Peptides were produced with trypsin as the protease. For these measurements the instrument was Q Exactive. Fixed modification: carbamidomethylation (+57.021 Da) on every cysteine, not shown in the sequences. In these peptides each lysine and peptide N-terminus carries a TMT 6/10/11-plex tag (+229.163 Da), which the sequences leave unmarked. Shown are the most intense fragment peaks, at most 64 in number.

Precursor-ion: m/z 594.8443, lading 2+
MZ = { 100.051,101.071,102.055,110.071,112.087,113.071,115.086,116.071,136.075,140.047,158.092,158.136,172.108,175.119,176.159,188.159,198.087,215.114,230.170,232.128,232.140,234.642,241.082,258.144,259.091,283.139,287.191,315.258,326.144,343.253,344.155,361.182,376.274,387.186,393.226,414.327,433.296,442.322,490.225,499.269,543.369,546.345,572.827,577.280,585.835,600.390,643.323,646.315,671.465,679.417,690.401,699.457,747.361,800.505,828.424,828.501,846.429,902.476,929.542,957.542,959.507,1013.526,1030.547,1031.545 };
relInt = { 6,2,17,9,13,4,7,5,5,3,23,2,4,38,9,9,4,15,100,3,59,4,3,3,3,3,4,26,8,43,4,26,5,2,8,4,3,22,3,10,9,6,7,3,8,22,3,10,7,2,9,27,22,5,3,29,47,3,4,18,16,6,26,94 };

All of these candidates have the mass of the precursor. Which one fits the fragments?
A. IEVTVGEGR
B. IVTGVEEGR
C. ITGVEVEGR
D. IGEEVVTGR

Final answer: B, IVTGVEEGR. The number of matched b and y ions is 7 for A, 14 for B, 8 for C and 5 for D.

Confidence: very high
Interpreted peaks: tag ion (230.170); y2 (232.140); y8 (846.429); b1 (343.253); y1 (175.119); b6 (828.501); b5 (699.457); a1 (315.258); y3 (361.182); y1-NH3 (158.092); b4 (600.390); b2 (442.322); y7 (747.361); b7 (957.542); immonium E (102.055); y2-NH3 (215.114); immonium R-NH3 (112.087); y6 (646.315); b3 (543.369); precursor-H2O²⁺ (585.835); a5 (671.465); a6 (800.505); a2 (414.327); a7 (929.542); y3-NH3 (344.155); internal EE-H2O (241.082); internal EE (259.091); y4 (490.225); internal VTG (258.144); y8-H2O (828.424); internal TGVE (387.186)